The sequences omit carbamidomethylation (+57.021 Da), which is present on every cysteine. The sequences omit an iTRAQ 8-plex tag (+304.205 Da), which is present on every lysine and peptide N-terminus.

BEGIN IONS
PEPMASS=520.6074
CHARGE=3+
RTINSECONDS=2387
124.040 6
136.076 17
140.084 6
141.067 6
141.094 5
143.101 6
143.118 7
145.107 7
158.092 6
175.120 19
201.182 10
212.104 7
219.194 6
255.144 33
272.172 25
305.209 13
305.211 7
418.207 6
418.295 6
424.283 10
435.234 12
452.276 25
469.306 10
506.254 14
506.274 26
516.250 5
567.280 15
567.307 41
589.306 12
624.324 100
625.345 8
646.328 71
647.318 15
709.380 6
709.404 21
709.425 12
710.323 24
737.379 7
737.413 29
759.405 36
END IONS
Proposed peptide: FDGILGM(+15.99)AYPR
Estimated confidence: 0.99
Mods: oxidation on M7
Elemental formula: C64[13C]7H110N17[15N]O19S
Mass error: -7.5 ppm
Matched intensity: 67%
Cleavages seen: 9 of 10
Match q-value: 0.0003
Peak assignments: Imm-Y at 136.076, y_1-NH3 at 158.092, y_1 at 175.120, y_2-NH3 at 255.144, y_2 at 272.172, cleaved tag at 305.211, y_3-NH3 at 418.207, a_1 at 424.283, y_3 at 435.234, b_1 at 452.276, y_4 at 506.274, b_2 at 567.307, y_5-CH4SO at 589.306, b_3 at 624.324, y_6-CH4SO at 646.328, y_6 at 710.323, b_4 at 737.413

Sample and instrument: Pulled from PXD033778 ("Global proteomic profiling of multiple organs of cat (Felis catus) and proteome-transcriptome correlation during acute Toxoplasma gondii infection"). Taxonomy: Felis catus. Sample details: time: 7 days post-infection. The peptides result from digestion with trypsin. The instrument in this experiment was TripleTOF 5600.